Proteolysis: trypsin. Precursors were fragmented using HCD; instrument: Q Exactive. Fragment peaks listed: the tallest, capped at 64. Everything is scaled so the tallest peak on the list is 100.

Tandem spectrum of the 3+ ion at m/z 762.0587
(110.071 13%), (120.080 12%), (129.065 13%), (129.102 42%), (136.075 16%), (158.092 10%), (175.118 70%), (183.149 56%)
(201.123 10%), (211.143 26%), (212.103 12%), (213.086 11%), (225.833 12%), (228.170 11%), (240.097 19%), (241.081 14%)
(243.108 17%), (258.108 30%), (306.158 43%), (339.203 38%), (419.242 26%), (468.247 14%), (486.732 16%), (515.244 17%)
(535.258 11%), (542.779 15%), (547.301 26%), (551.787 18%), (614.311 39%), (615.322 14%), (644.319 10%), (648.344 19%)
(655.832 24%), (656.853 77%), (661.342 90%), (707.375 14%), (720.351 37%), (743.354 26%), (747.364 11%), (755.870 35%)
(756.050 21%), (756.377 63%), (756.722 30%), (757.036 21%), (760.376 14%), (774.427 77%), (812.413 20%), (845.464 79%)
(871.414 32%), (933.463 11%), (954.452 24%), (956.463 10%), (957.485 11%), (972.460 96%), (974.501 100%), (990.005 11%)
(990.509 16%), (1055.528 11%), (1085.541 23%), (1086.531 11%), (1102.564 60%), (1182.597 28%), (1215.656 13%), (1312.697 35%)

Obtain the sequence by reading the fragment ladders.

The precursor sits at m/z 762.0587 with charge 3+, so the neutral mass is 2283.154 Da.

y ions: C-terminus first, starting mass water plus a proton (19.018):
y1 175.118: +156.100 = R
y2 306.158: +131.040 = M
y3 419.242: +113.084 = L/I
y4 547.301: +128.059 = Q
y5 661.342: +114.041 = N
y6 774.427: +113.085 = L/I
y7 845.464: +71.037 = A
y8 974.501: +129.037 = E
y9 1102.564: +128.063 = Q
y10 1215.656: +113.092 = L/I
y11 1312.697: +97.041 = P
Final y -> MH+: 971.46 = residues not identified by this step

b ladder from the N-terminus, baseline proton = 1.007:
b(n) 515.244: +514.237 = residues not identified by this step
b(n) 614.311: +99.067 = V
b(n) 743.354: +129.043 = E
b(n) 871.414: +128.060 = Q
b(n) 972.460: +101.046 = T
b(n) 1182.597: +210.137 = perhaps L/I + P (order unknown)

From these steps alone: <514.237>VEQTPLQEALNQLMR. Any L could be I.

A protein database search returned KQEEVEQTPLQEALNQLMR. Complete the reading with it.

514.237 = KQEE (calculated 514.239)
Peptide mass: 2283.153 Da (calculated).

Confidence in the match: probable
Fragment assignments:
* 974.501 = y8
* 972.460 = b8
* 661.342 = y5
* 845.464 = y7
* 656.853 = y11(2+)
* 774.427 = y6
* 175.118 = y1
* 756.377 = parent-NH3(3+)
* 1102.564 = y9
* 183.149 = PL-CO internal
* 306.158 = y2
* 614.311 = b5
* 339.203 = PLQ internal
* 720.351 = b12(2+)
* 1312.697 = y11
* 755.870 = b13(2+)
* 871.414 = b7
* 258.108 = QE internal
* 1182.597 = b10
* 743.354 = b6
* 211.143 = PL internal
* 419.242 = y3
* 547.301 = y4
* 655.832 = b11(2+)
* 954.452 = b8-H2O
* 1085.541 = y9-NH3
* 756.050 = parent-H2O(3+)
* 812.413 = b14(2+)
* 240.097 = QE-H2O internal
* 648.344 = y11-NH3(2+)
* 551.787 = y9(2+)
* 243.108 = NQ internal
* 515.244 = b4
* 486.732 = b8(2+)
* 990.509 = b17(2+) 13C
* 542.779 = y9-H2O(2+)
* 707.375 = y12(2+)
* 468.247 = PLQE internal
* 1215.656 = y10
* 120.080 = b2-H2O(2+)
* 957.485 = y8-NH3
* 1055.528 = b18(2+)
* 535.258 = b9(2+)
* 933.463 = b16(2+)
* 990.005 = b17(2+)
* 747.364 = b13-NH3(2+)
* 158.092 = y1-NH3
* 644.319 = y5-NH3